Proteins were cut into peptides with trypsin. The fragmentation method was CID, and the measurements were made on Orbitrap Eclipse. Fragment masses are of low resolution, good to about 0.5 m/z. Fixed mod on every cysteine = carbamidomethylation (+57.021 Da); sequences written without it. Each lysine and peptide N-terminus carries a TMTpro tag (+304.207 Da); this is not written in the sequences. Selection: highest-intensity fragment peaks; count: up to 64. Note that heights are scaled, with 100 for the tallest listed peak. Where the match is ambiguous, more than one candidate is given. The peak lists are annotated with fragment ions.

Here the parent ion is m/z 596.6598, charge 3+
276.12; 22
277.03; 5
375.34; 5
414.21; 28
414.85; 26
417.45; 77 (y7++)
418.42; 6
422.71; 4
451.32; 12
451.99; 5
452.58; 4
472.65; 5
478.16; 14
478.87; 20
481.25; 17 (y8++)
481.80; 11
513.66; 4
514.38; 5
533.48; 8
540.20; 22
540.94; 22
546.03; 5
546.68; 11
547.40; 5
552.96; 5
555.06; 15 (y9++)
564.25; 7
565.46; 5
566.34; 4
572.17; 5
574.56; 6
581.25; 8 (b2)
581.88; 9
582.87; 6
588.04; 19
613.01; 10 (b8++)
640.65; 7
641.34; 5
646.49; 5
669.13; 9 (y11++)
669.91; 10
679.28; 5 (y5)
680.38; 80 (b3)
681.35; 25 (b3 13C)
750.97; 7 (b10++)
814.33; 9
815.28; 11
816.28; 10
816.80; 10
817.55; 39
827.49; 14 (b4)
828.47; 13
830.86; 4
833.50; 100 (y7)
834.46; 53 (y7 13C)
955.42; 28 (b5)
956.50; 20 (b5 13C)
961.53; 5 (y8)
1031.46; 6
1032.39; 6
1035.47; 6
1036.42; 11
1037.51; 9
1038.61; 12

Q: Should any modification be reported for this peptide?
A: No.

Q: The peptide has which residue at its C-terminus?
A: Arginine (R).

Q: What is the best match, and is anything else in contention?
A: FEVFQPGDYIIR
ID confidence: near certain, 99%
Lower-ranked matches: none found

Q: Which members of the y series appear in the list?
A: y5, y7, y8, y9 and y11.

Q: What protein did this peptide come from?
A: Potassium/sodium hyperpolarization-activated cyclic nucleotide-gated channel 1 (Hcn1, O88704), residues 482 to 493; it is shared, with other genes numbering 2.